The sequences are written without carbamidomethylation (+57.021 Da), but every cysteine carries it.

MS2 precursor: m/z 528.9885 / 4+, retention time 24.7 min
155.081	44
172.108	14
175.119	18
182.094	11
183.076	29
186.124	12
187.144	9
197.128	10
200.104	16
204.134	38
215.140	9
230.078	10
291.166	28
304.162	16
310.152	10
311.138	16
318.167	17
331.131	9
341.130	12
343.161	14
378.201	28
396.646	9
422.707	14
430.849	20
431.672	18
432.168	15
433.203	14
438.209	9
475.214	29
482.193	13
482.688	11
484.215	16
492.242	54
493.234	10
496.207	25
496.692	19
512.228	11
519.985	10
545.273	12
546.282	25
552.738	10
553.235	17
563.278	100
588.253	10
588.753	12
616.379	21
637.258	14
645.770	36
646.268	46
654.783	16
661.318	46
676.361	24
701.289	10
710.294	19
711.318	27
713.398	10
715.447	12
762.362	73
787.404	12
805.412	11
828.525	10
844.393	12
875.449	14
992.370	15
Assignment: QAQQERDELADEIANSSGK and an aluminium ion in place of three protons (+23.958 Da), position not fixed by the fragments [40%]; else something unlisted [60%]
Measured neutral mass: 2111.925 Da
Peak labels: 204.134 y2, 291.166 y3, 378.201 y4, 492.242 y5, 563.278 y6, 676.361 y7, 805.412 y8, 200.104 b2, 654.783 b11 2+, 186.124 y2-H2O, 475.214 y5-NH3, 545.273 y6-H2O, 787.404 y8-H2O, 182.094 b2-H2O, 183.076 b2-NH3, 310.152 b3-H2O, 311.138 b3-NH3, 438.209 b4-H2O, 431.672 b7-H2O 2+, 432.168 b7-NH3 2+, 992.370 b8-NH3, 496.692 b8-NH3 2+, 552.738 b9-H2O 2+, 553.235 b9-NH3 2+, 588.253 b10-H2O 2+, 588.753 b10-NH3 2+, 645.770 b11-H2O 2+, 646.268 b11-NH3 2+, 710.294 b12-H2O 2+, 172.108 a2

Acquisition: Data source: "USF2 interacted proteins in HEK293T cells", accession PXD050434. Organism(s): Homo sapiens. USF2 was identified as a repressor of lysosomal genes, and this study seeks its co-repressor complex. GFP-tagged USF2 was overexpressed in HEK293T cells and pulled down with GFP-Trap beads, and the co-purified proteins were identified by LC-MS/MS. Proteins were proteolysed with trypsin. MS2 spectra: HCD, acquired on Orbitrap Exploris 240.